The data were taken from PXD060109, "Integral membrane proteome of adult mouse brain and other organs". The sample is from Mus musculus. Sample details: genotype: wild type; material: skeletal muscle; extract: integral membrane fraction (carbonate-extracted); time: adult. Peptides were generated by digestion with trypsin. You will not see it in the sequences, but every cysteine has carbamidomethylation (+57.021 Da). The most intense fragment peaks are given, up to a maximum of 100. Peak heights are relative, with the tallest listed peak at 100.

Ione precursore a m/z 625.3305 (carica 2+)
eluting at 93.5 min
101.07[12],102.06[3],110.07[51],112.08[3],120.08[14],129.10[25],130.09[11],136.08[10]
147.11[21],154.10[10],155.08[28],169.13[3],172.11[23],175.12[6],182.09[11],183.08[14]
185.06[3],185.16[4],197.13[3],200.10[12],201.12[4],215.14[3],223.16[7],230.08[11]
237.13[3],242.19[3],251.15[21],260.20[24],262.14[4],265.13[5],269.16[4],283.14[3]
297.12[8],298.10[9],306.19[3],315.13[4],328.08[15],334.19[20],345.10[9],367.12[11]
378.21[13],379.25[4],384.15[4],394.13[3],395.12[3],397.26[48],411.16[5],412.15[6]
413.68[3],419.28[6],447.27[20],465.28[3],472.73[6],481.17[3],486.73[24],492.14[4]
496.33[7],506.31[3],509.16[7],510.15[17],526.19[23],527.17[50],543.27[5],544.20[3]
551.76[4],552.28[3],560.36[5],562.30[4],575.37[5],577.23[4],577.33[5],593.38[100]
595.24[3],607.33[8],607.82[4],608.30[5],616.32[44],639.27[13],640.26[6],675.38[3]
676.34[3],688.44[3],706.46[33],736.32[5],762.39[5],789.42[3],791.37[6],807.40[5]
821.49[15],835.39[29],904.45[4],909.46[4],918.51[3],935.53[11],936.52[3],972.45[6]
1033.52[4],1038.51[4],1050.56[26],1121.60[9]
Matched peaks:
147.11: y1
260.20: y2
397.26: y3
496.33: y4
593.38: y5
706.46: y6
821.49: y7
935.53: y8
1050.56: y9
1121.60: y10
200.10: b2
315.13: b3
544.20: b5
552.28: b10^2
129.10: y1-18
130.09: y1-17
242.19: y2-18
918.51: y8-17
1033.52: y9-17
182.09: b2-18
183.08: b2-17
297.12: b3-18
298.10: b3-17
411.16: b4-18
412.15: b4-17
526.19: b5-18
527.17: b5-17
639.27: b6-18
640.26: b6-17
736.32: b7-18
835.39: b8-18
972.45: b9-18
486.73: b9-18^2
543.27: b10-18^2
101.07: a1
172.11: a2
616.32: precursor-18^2
169.13: int(PV-28)
197.13: int(PV)
223.16: int(HL-28)
230.08: int(DN)
237.13: int(VH)
251.15: int(HL)
334.19: int(PVH)
345.10: int(DND)
447.27: int(LPVH)
110.07: imm(H)
Potential peptides:
1) QADNDLPVHLK	0.99
Modified residues: none
Elemental formula: C54H88N16O18
Calculated monoisotopic mass: 1248.6463 Da
Precursor error: +0.2 ppm
Cleavages seen: 10 of 10
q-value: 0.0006
Protein: Cytochrome c oxidase subunit 7A1, mitochondrial (Cox7a1, P56392)
Stretches of unproven order: none